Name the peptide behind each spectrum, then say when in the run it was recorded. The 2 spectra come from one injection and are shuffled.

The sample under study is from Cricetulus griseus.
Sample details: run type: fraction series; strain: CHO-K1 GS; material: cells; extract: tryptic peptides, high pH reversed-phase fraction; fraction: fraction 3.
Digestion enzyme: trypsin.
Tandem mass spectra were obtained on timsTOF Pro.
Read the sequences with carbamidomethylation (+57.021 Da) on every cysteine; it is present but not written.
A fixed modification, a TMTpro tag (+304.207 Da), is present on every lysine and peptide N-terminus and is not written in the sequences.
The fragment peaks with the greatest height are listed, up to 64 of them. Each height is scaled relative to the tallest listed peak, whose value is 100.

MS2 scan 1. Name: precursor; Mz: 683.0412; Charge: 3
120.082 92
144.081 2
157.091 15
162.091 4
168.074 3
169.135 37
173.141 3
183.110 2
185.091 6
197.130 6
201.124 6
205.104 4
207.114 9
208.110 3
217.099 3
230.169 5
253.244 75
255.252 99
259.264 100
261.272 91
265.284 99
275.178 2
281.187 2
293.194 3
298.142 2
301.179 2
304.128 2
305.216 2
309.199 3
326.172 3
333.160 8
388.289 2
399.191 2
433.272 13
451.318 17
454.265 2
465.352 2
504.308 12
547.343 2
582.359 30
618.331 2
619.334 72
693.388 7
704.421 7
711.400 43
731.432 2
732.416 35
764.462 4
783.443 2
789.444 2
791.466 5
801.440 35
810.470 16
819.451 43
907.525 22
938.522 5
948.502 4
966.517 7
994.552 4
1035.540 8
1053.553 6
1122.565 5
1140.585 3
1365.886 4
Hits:
* QADLSFSSPVEMK (0.99)
Annotated peaks:
120.082 92 "immonium F"
144.081 2 "unassigned"
157.091 15 "unassigned"
162.091 4 "unassigned"
168.074 3 "unassigned"
169.135 37 "internal PV-CO"
173.141 3 "unassigned"
183.110 2 "unassigned"
185.091 6 "internal SP"
197.130 6 "internal PV"
201.124 6 "internal LS"
205.104 4 "unassigned"
207.114 9 "unassigned"
208.110 3 "unassigned"
217.099 3 "unassigned"
230.169 5 "unassigned"
253.244 75 "unassigned"
255.252 99 "unassigned"
259.264 100 "unassigned"
261.272 91 "unassigned"
265.284 99 "unassigned"
275.178 2 "unassigned"
281.187 2 "unassigned"
293.194 3 "unassigned"
298.142 2 "unassigned"
301.179 2 "unassigned"
304.128 2 "unassigned"
305.216 2 "whole tag"
309.199 3 "unassigned"
326.172 3 "internal PVE"
333.160 8 "unassigned"
388.289 2 "unassigned"
399.191 2 "unassigned"
433.272 13 "b1"
451.318 17 "y1"
454.265 2 "y5^2+"
465.352 2 "unassigned"
504.308 12 "b2"
547.343 2 "unassigned"
582.359 30 "y2"
618.331 2 "unassigned"
619.334 72 "b3"
693.388 7 "y3-H2O"
704.421 7 "a4"
711.400 43 "y3"
731.432 2 "unassigned"
732.416 35 "b4"
764.462 4 "unassigned"
783.443 2 "unassigned"
789.444 2 "unassigned"
791.466 5 "unassigned"
801.440 35 "b5-H2O"
810.470 16 "y4"
819.451 43 "b5"
907.525 22 "y5"
938.522 5 "a6"
948.502 4 "b6-H2O"
966.517 7 "b6"
994.552 4 "y6"
1035.540 8 "b7-H2O"
1053.553 6 "b7"
1122.565 5 "b8-H2O"
1140.585 3 "b8"
1365.886 4 "unassigned"
RT: 118.5 min

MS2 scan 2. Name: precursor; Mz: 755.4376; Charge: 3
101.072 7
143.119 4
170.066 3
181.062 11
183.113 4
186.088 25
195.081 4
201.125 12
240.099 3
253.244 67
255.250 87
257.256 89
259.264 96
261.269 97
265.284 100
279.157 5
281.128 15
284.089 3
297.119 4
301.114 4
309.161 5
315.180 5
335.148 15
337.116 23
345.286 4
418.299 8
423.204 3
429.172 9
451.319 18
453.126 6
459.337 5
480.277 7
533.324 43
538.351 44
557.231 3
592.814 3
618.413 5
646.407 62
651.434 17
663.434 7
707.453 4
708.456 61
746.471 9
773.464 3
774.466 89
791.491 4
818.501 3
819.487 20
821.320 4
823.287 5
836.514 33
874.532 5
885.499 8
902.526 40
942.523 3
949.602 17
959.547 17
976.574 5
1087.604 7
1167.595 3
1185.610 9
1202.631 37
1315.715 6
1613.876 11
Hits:
* LDLQQGQDLLQGLSK (0.99)
Annotated peaks:
101.072 7 "immonium Q"
143.119 4 "unassigned"
170.066 3 "unassigned"
181.062 11 "unassigned"
183.113 4 "internal LS-H2O"
186.088 25 "internal QG"
195.081 4 "unassigned"
201.125 12 "internal LS"
240.099 3 "unassigned"
253.244 67 "unassigned"
255.250 87 "unassigned"
257.256 89 "unassigned"
259.264 96 "unassigned"
261.269 97 "unassigned"
265.284 100 "unassigned"
279.157 5 "unassigned"
281.128 15 "unassigned"
284.089 3 "unassigned"
297.119 4 "unassigned"
301.114 4 "internal GQD"
309.161 5 "unassigned"
315.180 5 "unassigned"
335.148 15 "unassigned"
337.116 23 "unassigned"
345.286 4 "unassigned"
418.299 8 "b1"
423.204 3 "unassigned"
429.172 9 "internal QGQD"
451.319 18 "y1"
453.126 6 "unassigned"
459.337 5 "unassigned"
480.277 7 "unassigned"
533.324 43 "b2"
538.351 44 "y2"
557.231 3 "unassigned"
592.814 3 "unassigned"
618.413 5 "a3"
646.407 62 "b3"
651.434 17 "y3"
663.434 7 "unassigned"
707.453 4 "unassigned"
708.456 61 "y4"
746.471 9 "a4"
773.464 3 "unassigned"
774.466 89 "b4"
791.491 4 "unassigned"
818.501 3 "y5-H2O"
819.487 20 "y5-NH3"
821.320 4 "unassigned"
823.287 5 "unassigned"
836.514 33 "y5"
874.532 5 "a5"
885.499 8 "b5-NH3"
902.526 40 "b5"
942.523 3 "b6-NH3"
949.602 17 "y6"
959.547 17 "b6"
976.574 5 "unassigned"
1087.604 7 "b7"
1167.595 3 "unassigned"
1185.610 9 "b8-NH3"
1202.631 37 "b8"
1315.715 6 "b9"
1613.876 11 "b12"
RT: 148.1 min